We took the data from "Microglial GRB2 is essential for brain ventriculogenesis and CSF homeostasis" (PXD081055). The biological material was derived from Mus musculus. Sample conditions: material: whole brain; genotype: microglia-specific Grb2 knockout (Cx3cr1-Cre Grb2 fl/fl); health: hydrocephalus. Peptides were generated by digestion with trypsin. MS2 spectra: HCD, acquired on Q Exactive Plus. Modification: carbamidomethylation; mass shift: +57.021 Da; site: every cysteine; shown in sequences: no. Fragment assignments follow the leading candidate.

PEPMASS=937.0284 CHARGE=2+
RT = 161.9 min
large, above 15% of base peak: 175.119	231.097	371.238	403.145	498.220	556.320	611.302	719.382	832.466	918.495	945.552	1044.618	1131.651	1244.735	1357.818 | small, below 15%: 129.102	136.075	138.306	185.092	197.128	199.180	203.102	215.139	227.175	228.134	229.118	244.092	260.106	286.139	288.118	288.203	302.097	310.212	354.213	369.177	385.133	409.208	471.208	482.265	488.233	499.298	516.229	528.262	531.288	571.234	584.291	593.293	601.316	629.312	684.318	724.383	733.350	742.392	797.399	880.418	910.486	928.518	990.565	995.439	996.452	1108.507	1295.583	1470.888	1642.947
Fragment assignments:
1131.651: y10
1244.735: y11
945.552: y8
719.382: y6
1357.818: y12
832.466: y7
1044.618: y9
556.320: y5
611.302: b6-H2O
403.145: b4
371.238: y3
498.220: b5-H2O
231.097: b2
175.119: y1
516.229: b5
629.312: b6
354.213: y3-NH3
203.102: a2
302.097: int EGD
488.233: a5
227.175: int LL
742.392: b7
1642.947: y15
385.133: b4-H2O
724.383: b7-H2O
499.298: y4
601.316: a6
286.139: int GDL
910.486: b9-H2O
136.075: immonium Y
229.118: int DL
288.118: b3
197.128: int PV
1470.888: y13
928.518: p-NH3 2+
199.180: int LL-CO
Hits:
#1 TEGDLLLSVLLYGQPVR, 0.99
PTMs: none | Formula: C85H141N21O26 | Theoretical neutral mass: 1872.0357 Da | Backbone bonds with an ion: 14 of 16 | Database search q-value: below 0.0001 | Source protein: Tripartite motif-containing protein 3 (Trim3, Q9R1R2) | Protein positions: 394-410 | Neutral mass: 1872.042 Da | Order not shown by the fragments: T1-E2, P15-V16